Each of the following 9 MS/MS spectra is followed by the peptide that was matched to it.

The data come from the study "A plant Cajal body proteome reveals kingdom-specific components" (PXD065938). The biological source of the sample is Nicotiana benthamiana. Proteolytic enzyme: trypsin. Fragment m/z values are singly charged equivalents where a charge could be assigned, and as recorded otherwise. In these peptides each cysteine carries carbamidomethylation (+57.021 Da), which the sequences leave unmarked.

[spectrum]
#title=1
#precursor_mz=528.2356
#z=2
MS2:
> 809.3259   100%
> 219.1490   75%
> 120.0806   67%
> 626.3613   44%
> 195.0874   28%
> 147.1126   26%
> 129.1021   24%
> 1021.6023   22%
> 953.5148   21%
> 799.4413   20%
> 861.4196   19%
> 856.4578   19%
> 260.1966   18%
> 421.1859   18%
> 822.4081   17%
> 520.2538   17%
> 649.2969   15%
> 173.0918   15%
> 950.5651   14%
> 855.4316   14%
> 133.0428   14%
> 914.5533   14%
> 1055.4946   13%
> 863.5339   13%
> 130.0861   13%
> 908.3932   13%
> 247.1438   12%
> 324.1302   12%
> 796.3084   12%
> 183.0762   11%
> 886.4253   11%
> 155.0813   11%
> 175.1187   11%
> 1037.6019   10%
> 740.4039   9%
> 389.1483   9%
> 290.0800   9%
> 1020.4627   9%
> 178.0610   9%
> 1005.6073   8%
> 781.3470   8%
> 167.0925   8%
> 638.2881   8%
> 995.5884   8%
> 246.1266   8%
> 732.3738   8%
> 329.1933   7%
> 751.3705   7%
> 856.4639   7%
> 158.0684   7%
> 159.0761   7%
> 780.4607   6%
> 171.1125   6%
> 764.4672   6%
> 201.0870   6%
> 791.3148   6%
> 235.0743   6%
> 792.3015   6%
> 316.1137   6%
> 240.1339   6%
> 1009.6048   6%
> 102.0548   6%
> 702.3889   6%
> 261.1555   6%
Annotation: y1 = 147.1126, y2 = 261.1555, y3 = 421.1859, y4 = 520.2538, y5 = 649.2969, y6 = 809.3259, y7 = 908.3932, b2 = 247.1438, y1-H2O = 129.1021, y1-NH3 = 130.0861, y6-H2O = 791.3148, y6-NH3 = 792.3015, a2 = 219.1490, internal VCE = 389.1483, imm. E = 102.0548, imm. F = 120.0806, imm. C(cam) = 133.0428
Match: FVCEVCNK
Reliability: confident

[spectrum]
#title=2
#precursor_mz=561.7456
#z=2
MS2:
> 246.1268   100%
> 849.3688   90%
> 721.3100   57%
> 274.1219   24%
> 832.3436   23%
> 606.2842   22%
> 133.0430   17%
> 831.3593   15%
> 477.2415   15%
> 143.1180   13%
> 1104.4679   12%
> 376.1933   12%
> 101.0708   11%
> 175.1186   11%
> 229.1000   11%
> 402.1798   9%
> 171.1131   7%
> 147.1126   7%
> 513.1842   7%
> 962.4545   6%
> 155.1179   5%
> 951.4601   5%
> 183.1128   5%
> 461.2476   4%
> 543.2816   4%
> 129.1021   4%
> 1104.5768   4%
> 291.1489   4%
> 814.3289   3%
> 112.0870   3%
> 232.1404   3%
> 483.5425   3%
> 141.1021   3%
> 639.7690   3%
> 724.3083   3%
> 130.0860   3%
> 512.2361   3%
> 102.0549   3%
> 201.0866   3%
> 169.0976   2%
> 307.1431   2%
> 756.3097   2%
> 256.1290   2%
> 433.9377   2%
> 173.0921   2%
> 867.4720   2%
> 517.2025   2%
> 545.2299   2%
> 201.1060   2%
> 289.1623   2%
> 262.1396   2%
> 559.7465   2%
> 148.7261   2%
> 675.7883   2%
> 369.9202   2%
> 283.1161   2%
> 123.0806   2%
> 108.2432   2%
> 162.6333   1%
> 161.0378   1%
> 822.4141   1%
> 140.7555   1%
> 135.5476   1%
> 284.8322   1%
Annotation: y1 = 175.1186, y2 = 289.1623, y3 = 376.1933, y4 = 477.2415, y5 = 606.2842, y6 = 721.3100, y7 = 849.3688, y8 = 962.4545, b2 = 274.1219, b3 = 402.1798, b4 = 517.2025, y7-H2O = 831.3593, y7-NH3 = 832.3436, a1 = 133.0430, a2 = 246.1268, imm. Q = 101.0708, imm. E = 102.0549, imm. R-NH3 = 112.0870
Match: CLQDETSNR
Reliability: confident

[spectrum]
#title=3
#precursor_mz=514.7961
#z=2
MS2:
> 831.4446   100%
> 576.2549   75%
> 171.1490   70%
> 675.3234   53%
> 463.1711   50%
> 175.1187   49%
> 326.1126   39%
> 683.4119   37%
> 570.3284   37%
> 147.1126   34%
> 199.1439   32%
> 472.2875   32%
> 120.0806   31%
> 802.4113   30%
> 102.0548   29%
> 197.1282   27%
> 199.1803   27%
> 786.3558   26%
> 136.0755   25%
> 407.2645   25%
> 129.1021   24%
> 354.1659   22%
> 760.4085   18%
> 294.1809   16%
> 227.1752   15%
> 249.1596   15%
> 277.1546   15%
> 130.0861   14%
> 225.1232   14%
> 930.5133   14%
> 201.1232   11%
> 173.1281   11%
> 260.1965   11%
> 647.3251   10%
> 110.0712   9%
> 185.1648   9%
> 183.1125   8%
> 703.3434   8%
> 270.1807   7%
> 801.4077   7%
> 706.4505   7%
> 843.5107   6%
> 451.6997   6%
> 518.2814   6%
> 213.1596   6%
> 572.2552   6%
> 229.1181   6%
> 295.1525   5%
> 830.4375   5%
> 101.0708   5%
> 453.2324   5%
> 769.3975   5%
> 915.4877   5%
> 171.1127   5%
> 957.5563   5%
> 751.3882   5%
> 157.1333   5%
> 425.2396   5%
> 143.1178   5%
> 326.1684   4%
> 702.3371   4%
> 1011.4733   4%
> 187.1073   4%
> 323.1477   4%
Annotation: y1 = 147.1126, y2 = 260.1965, y6 = 706.4505, y7 = 843.5107, y9 = 957.5563, b4 = 323.1477, b8 = 769.3975, y1-H2O = 129.1021, y1-NH3 = 130.0861, b8-H2O = 751.3882, a2 = 101.0708, a4 = 295.1525, imm. H = 110.0712, imm. F = 120.0806
Match: AGGHFVISIK
Reliability: probable

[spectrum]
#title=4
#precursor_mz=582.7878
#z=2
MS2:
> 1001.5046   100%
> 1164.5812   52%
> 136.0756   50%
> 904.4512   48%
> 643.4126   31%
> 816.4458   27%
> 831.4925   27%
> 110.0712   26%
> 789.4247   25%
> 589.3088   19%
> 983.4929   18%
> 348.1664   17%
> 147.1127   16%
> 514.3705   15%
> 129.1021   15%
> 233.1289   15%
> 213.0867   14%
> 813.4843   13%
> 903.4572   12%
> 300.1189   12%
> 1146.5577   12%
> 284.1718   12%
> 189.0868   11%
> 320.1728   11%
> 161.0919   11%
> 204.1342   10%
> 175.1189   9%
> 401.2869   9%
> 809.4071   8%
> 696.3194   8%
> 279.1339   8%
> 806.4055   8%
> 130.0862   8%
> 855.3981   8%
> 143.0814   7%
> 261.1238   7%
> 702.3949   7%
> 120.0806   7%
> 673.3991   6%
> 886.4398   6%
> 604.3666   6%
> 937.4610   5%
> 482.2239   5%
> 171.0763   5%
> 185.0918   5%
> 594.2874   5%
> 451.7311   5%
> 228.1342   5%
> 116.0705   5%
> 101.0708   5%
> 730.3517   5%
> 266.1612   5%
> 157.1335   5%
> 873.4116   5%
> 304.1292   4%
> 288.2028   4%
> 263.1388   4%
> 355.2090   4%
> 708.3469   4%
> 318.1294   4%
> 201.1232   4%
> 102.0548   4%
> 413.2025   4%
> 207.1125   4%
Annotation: y1 = 147.1127, y2 = 284.1718, y3 = 355.2090, y5 = 589.3088, y6 = 702.3949, y7 = 789.4247, y8 = 904.4512, y9 = 1001.5046, b2 = 261.1238, y1-H2O = 129.1021, y1-NH3 = 130.0862, y2-H2O = 266.1612, y8-H2O = 886.4398, y9-H2O = 983.4929, a2 = 233.1289, internal PD-CO = 185.0918, internal SI = 201.1232, internal PD = 213.0867, internal PDS = 300.1189, internal PDSI = 413.2025, imm. H = 110.0712, imm. F = 120.0806, imm. Y = 136.0756
Match: YPDSISFAHK
Reliability: confident

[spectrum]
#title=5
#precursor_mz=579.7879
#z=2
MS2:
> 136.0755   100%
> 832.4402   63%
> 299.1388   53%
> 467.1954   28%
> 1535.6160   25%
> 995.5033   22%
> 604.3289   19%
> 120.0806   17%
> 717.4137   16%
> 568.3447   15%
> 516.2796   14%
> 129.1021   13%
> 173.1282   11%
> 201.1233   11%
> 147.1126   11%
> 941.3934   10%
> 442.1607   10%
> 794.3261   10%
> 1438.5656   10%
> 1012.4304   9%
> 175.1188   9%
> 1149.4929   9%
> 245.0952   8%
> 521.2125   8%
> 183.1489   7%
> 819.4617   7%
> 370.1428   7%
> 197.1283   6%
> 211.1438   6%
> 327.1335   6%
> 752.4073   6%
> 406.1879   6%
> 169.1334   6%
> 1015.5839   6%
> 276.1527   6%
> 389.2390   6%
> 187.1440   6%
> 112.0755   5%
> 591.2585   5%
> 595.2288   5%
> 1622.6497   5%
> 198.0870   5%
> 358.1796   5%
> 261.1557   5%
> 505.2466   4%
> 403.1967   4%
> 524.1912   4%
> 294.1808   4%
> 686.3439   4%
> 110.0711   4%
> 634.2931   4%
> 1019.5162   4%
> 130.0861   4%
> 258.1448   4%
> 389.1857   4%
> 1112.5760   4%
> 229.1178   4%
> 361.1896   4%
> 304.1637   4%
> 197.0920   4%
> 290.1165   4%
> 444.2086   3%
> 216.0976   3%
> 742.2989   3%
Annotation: y1 = 147.1126, y2 = 276.1527, y3 = 389.2390, y5 = 604.3289, y6 = 717.4137, y7 = 832.4402, y8 = 995.5033, b2 = 327.1335, b3 = 442.1607, y1-H2O = 129.1021, y1-NH3 = 130.0861, y2-H2O = 258.1448, a2 = 299.1388, internal IS-CO = 173.1282, internal SQ-H2O = 198.0870, internal IS = 201.1233, internal SQ = 216.0976, internal DI = 229.1178, internal DISQ = 444.2086, imm. Y = 136.0755
Match: YYDISQIEK
Reliability: confident

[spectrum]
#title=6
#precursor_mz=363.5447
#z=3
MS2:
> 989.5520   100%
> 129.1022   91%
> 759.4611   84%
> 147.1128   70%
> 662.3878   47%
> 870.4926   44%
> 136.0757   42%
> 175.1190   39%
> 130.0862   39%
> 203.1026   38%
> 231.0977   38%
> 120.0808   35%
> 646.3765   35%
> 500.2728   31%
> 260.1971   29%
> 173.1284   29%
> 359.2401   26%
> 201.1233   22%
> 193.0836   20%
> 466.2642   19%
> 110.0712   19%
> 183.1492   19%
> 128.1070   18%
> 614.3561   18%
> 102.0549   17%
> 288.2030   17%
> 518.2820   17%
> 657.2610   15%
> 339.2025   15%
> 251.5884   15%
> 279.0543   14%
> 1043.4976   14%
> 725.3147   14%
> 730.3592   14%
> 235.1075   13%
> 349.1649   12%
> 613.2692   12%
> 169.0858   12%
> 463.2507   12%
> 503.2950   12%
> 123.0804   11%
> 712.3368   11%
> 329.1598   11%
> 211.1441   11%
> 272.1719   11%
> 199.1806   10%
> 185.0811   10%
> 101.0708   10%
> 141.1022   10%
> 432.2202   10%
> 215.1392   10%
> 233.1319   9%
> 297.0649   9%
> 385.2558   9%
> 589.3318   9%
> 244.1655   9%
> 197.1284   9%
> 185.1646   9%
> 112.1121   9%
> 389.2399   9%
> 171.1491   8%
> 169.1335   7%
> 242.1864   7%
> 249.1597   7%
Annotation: y1 = 147.1128, y2 = 260.1971, y3 = 389.2399, y4 = 518.2820, y5 = 646.3765, y6 = 759.4611, y8 = 989.5520, b2 = 201.1233, y1-H2O = 129.1022, y1-NH3 = 130.0862, y2-H2O = 242.1864, y4-H2O = 500.2728, y7-H2O = 870.4926, b8-NH3++ = 463.2507, a2 = 173.1284, imm. E = 102.0549
Match: VTELKEELK
Reliability: confident

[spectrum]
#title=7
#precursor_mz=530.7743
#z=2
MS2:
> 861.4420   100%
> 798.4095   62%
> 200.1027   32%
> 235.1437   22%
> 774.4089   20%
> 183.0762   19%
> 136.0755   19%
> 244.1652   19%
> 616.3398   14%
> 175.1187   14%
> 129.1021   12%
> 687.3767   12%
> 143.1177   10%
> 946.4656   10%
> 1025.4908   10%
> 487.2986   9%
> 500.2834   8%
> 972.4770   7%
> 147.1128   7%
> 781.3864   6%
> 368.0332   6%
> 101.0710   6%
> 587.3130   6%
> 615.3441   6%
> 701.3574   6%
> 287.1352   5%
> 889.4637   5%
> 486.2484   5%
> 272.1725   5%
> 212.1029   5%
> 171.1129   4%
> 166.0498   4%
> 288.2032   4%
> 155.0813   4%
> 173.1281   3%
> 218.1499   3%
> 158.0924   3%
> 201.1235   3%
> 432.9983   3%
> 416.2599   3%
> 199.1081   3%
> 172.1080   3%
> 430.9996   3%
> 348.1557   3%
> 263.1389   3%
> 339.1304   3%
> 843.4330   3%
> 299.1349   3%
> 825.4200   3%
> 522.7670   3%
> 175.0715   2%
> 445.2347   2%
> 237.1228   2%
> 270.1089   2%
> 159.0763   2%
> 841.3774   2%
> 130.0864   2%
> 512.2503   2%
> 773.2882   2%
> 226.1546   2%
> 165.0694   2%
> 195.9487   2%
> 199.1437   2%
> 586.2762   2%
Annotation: y1 = 175.1187, y2 = 288.2032, y3 = 416.2599, y4 = 487.2986, y5 = 616.3398, y6 = 687.3767, y7 = 774.4089, y8 = 861.4420, b2 = 200.1027, b3 = 287.1352, y1-NH3 = 158.0924, y8-H2O = 843.4330, y9-NH3 = 972.4770, y9-H2O++ = 486.2484, b2-NH3 = 183.0762, b3-NH3 = 270.1089, a2 = 172.1080, internal SA = 159.0763, internal SS = 175.0715, imm. Q = 101.0710
Match: AQSSAEAQLR
Reliability: confident

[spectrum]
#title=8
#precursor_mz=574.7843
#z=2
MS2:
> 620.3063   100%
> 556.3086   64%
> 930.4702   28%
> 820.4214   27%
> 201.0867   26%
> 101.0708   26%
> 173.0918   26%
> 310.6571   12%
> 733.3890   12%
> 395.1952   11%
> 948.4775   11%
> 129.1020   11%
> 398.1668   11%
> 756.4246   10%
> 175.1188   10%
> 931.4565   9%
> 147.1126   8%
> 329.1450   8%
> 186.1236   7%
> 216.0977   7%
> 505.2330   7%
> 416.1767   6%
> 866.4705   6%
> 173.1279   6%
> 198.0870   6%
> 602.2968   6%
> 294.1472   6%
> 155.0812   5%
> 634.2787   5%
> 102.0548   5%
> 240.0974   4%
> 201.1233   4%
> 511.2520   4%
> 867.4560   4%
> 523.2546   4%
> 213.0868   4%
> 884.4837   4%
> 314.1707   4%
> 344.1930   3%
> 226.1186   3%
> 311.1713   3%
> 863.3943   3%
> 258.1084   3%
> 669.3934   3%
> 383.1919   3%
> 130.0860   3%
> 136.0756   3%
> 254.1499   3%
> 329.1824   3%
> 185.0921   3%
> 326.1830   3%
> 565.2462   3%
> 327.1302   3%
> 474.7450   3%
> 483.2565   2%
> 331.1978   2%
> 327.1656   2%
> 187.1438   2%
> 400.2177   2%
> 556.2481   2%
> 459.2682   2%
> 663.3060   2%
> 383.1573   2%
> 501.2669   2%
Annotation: y1 = 147.1126, y2 = 294.1472, y3 = 395.1952, y4 = 523.2546, y5 = 620.3063, y5++ = 310.6571, y6 = 733.3890, y7 = 820.4214, y8 = 948.4775, y8++ = 474.7450, b2 = 201.0867, b3 = 329.1450, b4 = 416.1767, y1-H2O = 129.1020, y1-NH3 = 130.0860, y3-CH4SO = 331.1978, y5-CH4SO = 556.3086, y5-H2O = 602.2968, y6-CH4SO = 669.3934, y7-CH4SO = 756.4246, y8-CH4SO = 884.4837, y8-H2O = 930.4702, y8-NH3 = 931.4565, b4-H2O = 398.1668, b5-H2O = 511.2520, a2 = 173.0918, internal SL-CO = 173.1279, internal QS-H2O = 198.0870, internal SL = 201.1233, internal QS = 216.0977, internal PQ = 226.1186, internal EQ-H2O = 240.0974, internal EQ = 258.1084, internal QSL-H2O = 311.1713, internal PQT = 327.1656, internal QSL = 329.1824, imm. Q = 101.0708, imm. E = 102.0548
Match: AEQSLPQTM(ox)K
Reliability: confident

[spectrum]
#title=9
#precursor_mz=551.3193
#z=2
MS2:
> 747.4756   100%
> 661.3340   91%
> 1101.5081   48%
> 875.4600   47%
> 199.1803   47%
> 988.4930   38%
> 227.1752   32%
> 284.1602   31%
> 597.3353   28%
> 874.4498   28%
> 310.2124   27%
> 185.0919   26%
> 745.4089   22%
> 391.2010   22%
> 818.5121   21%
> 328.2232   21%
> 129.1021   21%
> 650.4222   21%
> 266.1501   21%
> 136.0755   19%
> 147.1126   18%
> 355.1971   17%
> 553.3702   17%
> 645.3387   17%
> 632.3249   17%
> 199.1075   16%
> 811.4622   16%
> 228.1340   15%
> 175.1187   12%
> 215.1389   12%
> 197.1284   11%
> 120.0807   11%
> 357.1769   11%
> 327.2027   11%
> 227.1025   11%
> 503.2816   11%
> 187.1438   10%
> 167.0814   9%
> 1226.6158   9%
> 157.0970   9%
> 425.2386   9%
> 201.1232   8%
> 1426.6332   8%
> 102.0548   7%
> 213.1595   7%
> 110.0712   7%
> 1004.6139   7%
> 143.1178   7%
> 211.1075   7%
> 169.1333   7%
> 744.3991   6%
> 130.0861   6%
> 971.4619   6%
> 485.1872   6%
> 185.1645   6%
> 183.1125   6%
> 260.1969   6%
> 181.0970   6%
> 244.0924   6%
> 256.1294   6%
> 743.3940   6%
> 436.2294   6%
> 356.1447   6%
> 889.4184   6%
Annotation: y1 = 147.1126, y6 = 661.3340, y8 = 875.4600, b2 = 227.1752, b3 = 328.2232, y1-H2O = 129.1021, y1-NH3 = 130.0861, y6-CH4SO = 597.3353, y8-CH4SO = 811.4622, b3-H2O = 310.2124, a2 = 199.1803
Match: IITIPAAM(ox)QK
Reliability: probable